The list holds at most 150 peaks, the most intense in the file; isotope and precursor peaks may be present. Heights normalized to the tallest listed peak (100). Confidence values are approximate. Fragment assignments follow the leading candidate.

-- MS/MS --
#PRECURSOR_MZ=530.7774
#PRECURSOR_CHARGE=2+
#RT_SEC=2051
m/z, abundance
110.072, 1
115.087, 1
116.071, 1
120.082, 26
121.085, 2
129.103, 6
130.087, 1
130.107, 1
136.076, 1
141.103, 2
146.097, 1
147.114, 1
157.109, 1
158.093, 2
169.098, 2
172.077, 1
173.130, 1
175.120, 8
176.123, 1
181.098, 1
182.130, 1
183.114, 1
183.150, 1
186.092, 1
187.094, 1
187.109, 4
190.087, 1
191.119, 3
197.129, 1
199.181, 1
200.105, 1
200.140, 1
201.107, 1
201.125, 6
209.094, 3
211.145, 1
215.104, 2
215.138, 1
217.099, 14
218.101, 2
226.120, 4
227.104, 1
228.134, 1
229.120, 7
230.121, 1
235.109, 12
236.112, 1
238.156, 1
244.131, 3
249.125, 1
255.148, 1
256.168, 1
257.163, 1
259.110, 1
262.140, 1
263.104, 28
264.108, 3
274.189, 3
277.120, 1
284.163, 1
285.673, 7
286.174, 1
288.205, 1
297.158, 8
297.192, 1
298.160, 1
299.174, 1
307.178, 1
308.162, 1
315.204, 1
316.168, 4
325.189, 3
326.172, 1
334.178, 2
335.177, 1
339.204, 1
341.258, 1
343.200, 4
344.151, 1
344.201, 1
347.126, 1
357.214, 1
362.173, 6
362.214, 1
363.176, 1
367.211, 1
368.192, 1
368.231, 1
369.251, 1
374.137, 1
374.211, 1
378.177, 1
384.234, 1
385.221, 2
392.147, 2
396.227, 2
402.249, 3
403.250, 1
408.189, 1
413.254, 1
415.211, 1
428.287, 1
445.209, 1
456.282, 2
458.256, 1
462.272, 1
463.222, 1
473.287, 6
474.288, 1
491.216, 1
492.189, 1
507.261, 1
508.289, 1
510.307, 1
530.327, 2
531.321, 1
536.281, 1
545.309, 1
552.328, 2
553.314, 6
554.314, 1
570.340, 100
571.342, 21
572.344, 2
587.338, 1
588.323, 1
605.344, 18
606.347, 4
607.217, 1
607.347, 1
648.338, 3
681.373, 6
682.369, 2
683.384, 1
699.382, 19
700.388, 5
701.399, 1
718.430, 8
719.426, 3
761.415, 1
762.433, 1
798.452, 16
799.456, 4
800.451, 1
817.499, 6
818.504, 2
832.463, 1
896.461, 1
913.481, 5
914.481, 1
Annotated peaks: 175.120: y(1) +R, 274.189: y(2) +V, 402.249: y(3) +Q, 473.287: y(4) +A, 570.340: y(5) +P, 285.673: y(5)^2, 699.382: y(6) +E, 798.452: y(7) +V, 913.481: y(8) +D, 263.104: b(2) +FD, 362.173: b(3) +V, 491.216: b(4) +E, 157.109: y(1)-18, 158.093: y(1)-17, 257.163: y(2)-17, 385.221: y(3)-17, 553.314: y(5)-17, 681.373: y(6)-18, 896.461: y(8)-17, 235.109: a(2), 334.178: a(3), 463.222: a(4), 141.103: internal-PA-28, 169.098: internal-PA, 187.109: internal-DV-28, 200.105: internal-AQ, 200.140: internal-QV-28, 201.125: internal-VE-28, 209.094: internal-EP-18, 215.104: internal-DV, 227.104: internal-EP, 228.134: internal-QV, 229.120: internal-VE, 297.158: internal-PAQ, 299.174: internal-AQV, 308.162: internal-VEP-18, 326.172: internal-VEP, 396.227: internal-PAQV, 120.082: imm. F, 121.085: imm. F iso1, 176.123: y(1) iso1, 201.107: internal-AQ iso1, 230.121: internal-VE iso1, 236.112: a(2) iso1, 264.108: b(2) iso1, 286.174: y(5)^2 iso1, 298.160: internal-PAQ iso1, 363.176: b(3) iso1, 403.250: y(3) iso1, 474.288: y(4) iso1, 554.314: y(5)-17 iso1, 571.342: y(5) iso1, 572.344: y(5) iso2, 700.388: y(6) iso1, 799.456: y(7) iso1, 914.481: y(8) iso1
ID: FDVEPAQVR (confident)
Modified residues: none
Chemical formula: C47H73N13O15
Error: +5.0 ppm
From protein: Protein YIPF3 (YIPF3, Q9GZM5)
Position in protein: 122-130
Taxon: Homo sapiens
Order not fixed by the main ion series: none
Probable second peptide in the scan: DKVIPLYGR [z=2] - 244.131: b(2), 343.200: b(3), 456.282: b(4), 508.289: y(4), 605.344: y(5), 718.430: y(6), 817.499: y(7)

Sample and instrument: The sample was taken from Homo sapiens. The spectra were recorded with HCD fragmentation.